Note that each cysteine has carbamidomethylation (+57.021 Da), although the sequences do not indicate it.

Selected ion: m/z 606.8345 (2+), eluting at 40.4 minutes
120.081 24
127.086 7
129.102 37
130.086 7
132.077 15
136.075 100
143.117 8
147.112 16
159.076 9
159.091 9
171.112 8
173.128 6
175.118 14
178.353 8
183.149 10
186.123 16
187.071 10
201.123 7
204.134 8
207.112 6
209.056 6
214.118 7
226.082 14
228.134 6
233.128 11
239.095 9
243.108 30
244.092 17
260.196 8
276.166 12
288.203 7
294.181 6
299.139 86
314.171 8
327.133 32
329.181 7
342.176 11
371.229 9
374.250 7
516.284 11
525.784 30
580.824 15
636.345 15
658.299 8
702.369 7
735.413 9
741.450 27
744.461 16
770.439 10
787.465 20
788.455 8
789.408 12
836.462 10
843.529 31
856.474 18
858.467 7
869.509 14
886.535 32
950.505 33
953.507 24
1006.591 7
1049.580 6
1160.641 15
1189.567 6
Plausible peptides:
- YYVNLK[+43.0058]ELK (85%)
Chemical formula: C57H89N13O16 | Error: -0.5 ppm | Explained intensity: 37% | Bond coverage: 4 of 8 | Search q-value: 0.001 | Stretches of unproven order: N4-E7
Assignments:
120.081 24 unassigned
127.086 7 unassigned
129.102 37 y1-H2O
130.086 7 y1-NH3
132.077 15 unassigned
136.075 100 immonium Y
143.117 8 unassigned
147.112 16 y1
159.076 9 unassigned
159.091 9 unassigned
171.112 8 unassigned
173.128 6 unassigned
175.118 14 unassigned
178.353 8 unassigned
183.149 10 unassigned
186.123 16 unassigned
187.071 10 unassigned
201.123 7 unassigned
204.134 8 unassigned
207.112 6 unassigned
209.056 6 unassigned
214.118 7 unassigned
226.082 14 unassigned
228.134 6 unassigned
233.128 11 unassigned
239.095 9 unassigned
243.108 30 unassigned
244.092 17 unassigned
260.196 8 y2
276.166 12 unassigned
288.203 7 unassigned
294.181 6 unassigned
299.139 86 a2
314.171 8 unassigned
327.133 32 b2
329.181 7 unassigned
342.176 11 unassigned
371.229 9 y3-H2O
374.250 7 unassigned
516.284 11 unassigned
525.784 30 unassigned
580.824 15 unassigned
636.345 15 unassigned
658.299 8 unassigned
702.369 7 unassigned
735.413 9 unassigned
741.450 27 unassigned
744.461 16 unassigned
770.439 10 y6-NH3
787.465 20 y6
788.455 8 unassigned
789.408 12 unassigned
836.462 10 unassigned
843.529 31 unassigned
856.474 18 unassigned
858.467 7 unassigned
869.509 14 y7-NH3
886.535 32 y7
950.505 33 unassigned
953.507 24 unassigned
1006.591 7 unassigned
1049.580 6 unassigned
1160.641 15 unassigned
1189.567 6 unassigned

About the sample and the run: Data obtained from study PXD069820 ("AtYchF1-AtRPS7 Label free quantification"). The material is from Arabidopsis thaliana. Recorded for this sample: material: whole seedlings; time: 11 days old. For digestion, trypsin was used. MS/MS on Orbitrap Fusion Lumos, fragmentation by HCD.